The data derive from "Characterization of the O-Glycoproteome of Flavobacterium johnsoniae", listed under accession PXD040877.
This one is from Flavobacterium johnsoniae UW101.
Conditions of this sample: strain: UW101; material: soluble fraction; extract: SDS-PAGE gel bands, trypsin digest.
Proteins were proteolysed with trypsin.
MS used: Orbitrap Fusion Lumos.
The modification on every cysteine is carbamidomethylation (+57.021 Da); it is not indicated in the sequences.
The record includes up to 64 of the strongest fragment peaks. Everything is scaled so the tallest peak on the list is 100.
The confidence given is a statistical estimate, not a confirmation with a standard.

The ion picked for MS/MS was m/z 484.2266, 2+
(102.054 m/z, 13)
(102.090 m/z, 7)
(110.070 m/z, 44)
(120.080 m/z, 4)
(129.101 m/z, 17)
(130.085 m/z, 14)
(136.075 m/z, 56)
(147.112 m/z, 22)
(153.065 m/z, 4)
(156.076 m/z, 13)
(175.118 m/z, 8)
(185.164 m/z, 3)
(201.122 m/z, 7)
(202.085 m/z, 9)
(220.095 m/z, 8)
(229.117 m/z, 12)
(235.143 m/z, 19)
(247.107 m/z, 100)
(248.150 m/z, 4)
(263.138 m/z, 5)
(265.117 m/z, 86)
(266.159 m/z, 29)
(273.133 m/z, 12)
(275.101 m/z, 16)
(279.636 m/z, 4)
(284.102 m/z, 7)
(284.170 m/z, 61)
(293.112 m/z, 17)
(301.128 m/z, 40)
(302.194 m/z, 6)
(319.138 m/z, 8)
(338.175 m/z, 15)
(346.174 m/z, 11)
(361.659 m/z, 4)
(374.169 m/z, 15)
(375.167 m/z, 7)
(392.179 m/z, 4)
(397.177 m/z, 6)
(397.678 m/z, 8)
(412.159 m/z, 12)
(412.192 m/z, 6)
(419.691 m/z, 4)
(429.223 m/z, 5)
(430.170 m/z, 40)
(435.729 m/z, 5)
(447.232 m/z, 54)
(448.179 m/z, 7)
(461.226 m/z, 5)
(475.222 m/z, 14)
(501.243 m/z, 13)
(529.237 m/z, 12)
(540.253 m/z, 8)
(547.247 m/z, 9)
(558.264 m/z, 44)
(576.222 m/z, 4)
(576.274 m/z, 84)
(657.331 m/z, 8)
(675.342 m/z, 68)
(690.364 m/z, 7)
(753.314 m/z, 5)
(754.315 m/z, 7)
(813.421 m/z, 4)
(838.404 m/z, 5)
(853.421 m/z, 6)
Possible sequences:
  EYVEYHK (99%)
Modifications: none
Elemental formula: C45H62N10O14
Theoretical neutral mass: 966.4447 Da
Matched intensity: 74%
Cleavages seen: 6 of 6
Protein: GH141-like insertion domain-containing protein (Fjoh_4114, A5FCE8)
Protein positions: 741-747
Observed mass: 966.439 Da
Marked peaks:
(102.054 m/z, 13) (a1)
(102.090 m/z, 7) (?)
(110.070 m/z, 44) (Imm-H)
(120.080 m/z, 4) (?)
(129.101 m/z, 17) (y1-H2O)
(130.085 m/z, 14) (y1-NH3)
(136.075 m/z, 56) (Imm-Y)
(147.112 m/z, 22) (y1)
(153.065 m/z, 4) (?)
(156.076 m/z, 13) (?)
(175.118 m/z, 8) (?)
(185.164 m/z, 3) (?)
(201.122 m/z, 7) (internal-VE-CO)
(202.085 m/z, 9) (?)
(220.095 m/z, 8) (?)
(229.117 m/z, 12) (internal-VE)
(235.143 m/z, 19) (internal-YV-CO)
(247.107 m/z, 100) (?)
(248.150 m/z, 4) (?)
(263.138 m/z, 5) (internal-YV)
(265.117 m/z, 86) (a2)
(266.159 m/z, 29) (y2-H2O)
(273.133 m/z, 12) (internal-YH-CO)
(275.101 m/z, 16) (b2-H2O)
(279.636 m/z, 4) (y4-H2O++)
(284.102 m/z, 7) (?)
(284.170 m/z, 61) (y2)
(293.112 m/z, 17) (b2)
(301.128 m/z, 40) (internal-YH)
(302.194 m/z, 6) (?)
(319.138 m/z, 8) (?)
(338.175 m/z, 15) (y5++)
(346.174 m/z, 11) (?)
(361.659 m/z, 4) (?)
(374.169 m/z, 15) (b3-H2O)
(375.167 m/z, 7) (?)
(392.179 m/z, 4) (b3)
(397.177 m/z, 6) (?)
(397.678 m/z, 8) (?)
(412.159 m/z, 12) (internal-EYH-H2O)
(412.192 m/z, 6) (?)
(419.691 m/z, 4) (?)
(429.223 m/z, 5) (y3-H2O)
(430.170 m/z, 40) (internal-EYH)
(435.729 m/z, 5) (?)
(447.232 m/z, 54) (y3)
(448.179 m/z, 7) (?)
(461.226 m/z, 5) (?)
(475.222 m/z, 14) (precursor-H2O++)
(501.243 m/z, 13) (?)
(529.237 m/z, 12) (internal-VEYH)
(540.253 m/z, 8) (?)
(547.247 m/z, 9) (?)
(558.264 m/z, 44) (y4-H2O)
(576.222 m/z, 4) (?)
(576.274 m/z, 84) (y4)
(657.331 m/z, 8) (y5-H2O)
(675.342 m/z, 68) (y5)
(690.364 m/z, 7) (?)
(753.314 m/z, 5) (?)
(754.315 m/z, 7) (?)
(813.421 m/z, 4) (?)
(838.404 m/z, 5) (y6)
(853.421 m/z, 6) (?)